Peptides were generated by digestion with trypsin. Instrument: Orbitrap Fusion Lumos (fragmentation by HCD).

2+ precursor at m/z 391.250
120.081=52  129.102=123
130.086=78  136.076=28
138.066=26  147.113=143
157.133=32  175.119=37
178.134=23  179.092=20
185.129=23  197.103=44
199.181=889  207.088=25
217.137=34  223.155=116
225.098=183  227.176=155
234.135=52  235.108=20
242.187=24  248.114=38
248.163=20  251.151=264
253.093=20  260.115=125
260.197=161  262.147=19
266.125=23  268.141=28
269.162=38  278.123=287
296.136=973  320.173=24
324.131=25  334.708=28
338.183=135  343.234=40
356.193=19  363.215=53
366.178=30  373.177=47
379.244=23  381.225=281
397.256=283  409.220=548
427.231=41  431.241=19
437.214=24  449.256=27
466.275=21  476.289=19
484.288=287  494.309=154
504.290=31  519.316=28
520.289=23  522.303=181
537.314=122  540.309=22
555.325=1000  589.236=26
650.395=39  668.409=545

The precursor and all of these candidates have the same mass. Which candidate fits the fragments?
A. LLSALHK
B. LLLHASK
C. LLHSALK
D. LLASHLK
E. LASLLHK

Answer: D
The b and y ions that match come to 6 for A, 5 for B, 7 for C, 9 for D and 5 for E.

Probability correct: 0.99
Fragment ions: 129.10: y1-H2O; 130.09: y1-NH3; 147.11: y1; 157.13: int. LA-CO; 185.13: int. LA; 197.10: int. SH-CO; 199.18: a2; 207.09: int. SH-H2O; 223.16: int. HL-CO; 225.10: int. SH; 227.18: b2; 234.14: y4-NH3(2+); 242.19: y2-H2O; 251.15: int. HL; 260.20: y2; 269.16: y5-H2O(2+); 278.12: int. ASH-H2O; 296.14: int. ASH; 320.17: int. SHL-H2O; 334.71: y6(2+); 338.18: int. SHL; 379.24: y3-H2O; 397.26: y3; 409.22: int. LASH; 466.28: y4-H2O; 484.29: y4; 494.31: a5; 504.29: b5-H2O; 522.30: b5; 537.31: y5-H2O; 555.33: y5; 650.40: y6-H2O; 668.41: y6